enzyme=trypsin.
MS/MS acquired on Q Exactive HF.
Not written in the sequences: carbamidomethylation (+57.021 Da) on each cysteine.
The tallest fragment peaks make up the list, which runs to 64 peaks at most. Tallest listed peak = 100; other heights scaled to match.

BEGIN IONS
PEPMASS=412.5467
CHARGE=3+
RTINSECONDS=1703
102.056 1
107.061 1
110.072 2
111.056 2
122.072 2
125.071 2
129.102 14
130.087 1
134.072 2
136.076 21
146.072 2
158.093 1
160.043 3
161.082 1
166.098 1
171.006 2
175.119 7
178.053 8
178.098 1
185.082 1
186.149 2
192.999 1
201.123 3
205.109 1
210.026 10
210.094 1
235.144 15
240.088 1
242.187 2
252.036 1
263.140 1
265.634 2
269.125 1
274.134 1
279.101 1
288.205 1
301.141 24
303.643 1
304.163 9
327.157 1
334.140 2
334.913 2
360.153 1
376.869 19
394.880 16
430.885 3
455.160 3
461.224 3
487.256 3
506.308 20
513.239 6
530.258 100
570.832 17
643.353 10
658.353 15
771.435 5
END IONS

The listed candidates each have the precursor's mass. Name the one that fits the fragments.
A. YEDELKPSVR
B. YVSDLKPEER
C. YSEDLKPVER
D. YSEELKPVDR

Candidate B: YVSDLKPEER. The matched b and y ions number 1 for A, 8 for B, 2 for C and 1 for D.

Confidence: 0.99
Fragment annotation:
* 175.119 = y1
* 304.163 = y2
* 530.258 = y4
* 265.634 = y4²⁺
* 658.353 = y5
* 771.435 = y6
* 487.256 = y8²⁺
* 263.140 = b2
* 158.093 = y1-NH3
* 513.239 = y4-NH3
* 235.144 = a2
* 242.187 = internal LK
* 102.056 = imm. E
* 136.076 = imm. Y